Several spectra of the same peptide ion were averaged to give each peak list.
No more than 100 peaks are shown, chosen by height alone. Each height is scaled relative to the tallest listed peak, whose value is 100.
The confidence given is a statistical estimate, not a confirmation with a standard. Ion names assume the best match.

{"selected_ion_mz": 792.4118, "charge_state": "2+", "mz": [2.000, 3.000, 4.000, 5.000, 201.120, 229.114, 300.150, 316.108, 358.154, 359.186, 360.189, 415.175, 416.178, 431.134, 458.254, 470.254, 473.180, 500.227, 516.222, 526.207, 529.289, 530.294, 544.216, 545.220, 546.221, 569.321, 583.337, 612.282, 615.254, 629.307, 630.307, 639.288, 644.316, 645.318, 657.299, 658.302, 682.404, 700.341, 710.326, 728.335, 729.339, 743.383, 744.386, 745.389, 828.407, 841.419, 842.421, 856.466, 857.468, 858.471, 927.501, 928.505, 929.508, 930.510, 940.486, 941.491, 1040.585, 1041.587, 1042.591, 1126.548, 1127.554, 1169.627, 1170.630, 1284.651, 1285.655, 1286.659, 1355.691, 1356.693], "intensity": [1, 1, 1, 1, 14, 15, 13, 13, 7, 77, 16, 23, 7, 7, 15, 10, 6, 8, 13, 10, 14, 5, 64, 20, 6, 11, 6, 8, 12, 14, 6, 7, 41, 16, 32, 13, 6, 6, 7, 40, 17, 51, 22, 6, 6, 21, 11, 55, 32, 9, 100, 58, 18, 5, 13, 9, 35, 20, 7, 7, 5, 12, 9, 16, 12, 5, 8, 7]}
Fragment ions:
mz,ion
359.186,y3 +PDK
458.254,y4 +V
529.289,y5 +A
644.316,y6 +D
743.383,y7 +V
856.466,y8 +L
927.501,y9 +A
1040.585,y10 +I
1169.627,y11 +E
1284.651,y12 +D
1355.691,y13 +A
229.114,b2 +DL
300.150,b3 +A
415.175,b4 +D
544.216,b5 +E
657.299,b6 +I
728.335,b7 +A
841.419,b8 +L
940.486,b9 +V
1126.548,b11 +DA
526.207,b5-H2O
639.288,b6-H2O
710.326,b7-H2O
201.120,a2
516.222,a5
629.307,a6
700.341,a7
316.108,internal-ADE
358.154,internal-DEI
360.189,y3 M+1
416.178,b4 M+1
530.294,y5 M+1
545.220,b5 M+1
546.221,b5 M+2
630.307,a6 M+1
645.318,y6 M+1
658.302,b6 M+1
729.339,b7 M+1
744.386,y7 M+1
745.389,y7 M+2
842.421,b8 M+1
857.468,y8 M+1
858.471,y8 M+2
928.505,y9 M+1
929.508,y9 M+2
930.510,y9 M+3
941.491,b9 M+1
1041.587,y10 M+1
1042.591,y10 M+2
1127.554,b11 M+1
1170.630,y11 M+1
1285.655,y12 M+1
1286.659,y12 M+2
1356.693,y13 M+1
Shortlist: {"DLADEIALVDAVPDK": "almost certain"}
Mods: none
Calculated mass: 1582.8090 Da
Backbone bonds with an ion: 11 of 14
Species: Zea mays
Stretches of unproven order: D1-L2, P13-K15

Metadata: Taxon: Zea mays. The fragments were produced by CID.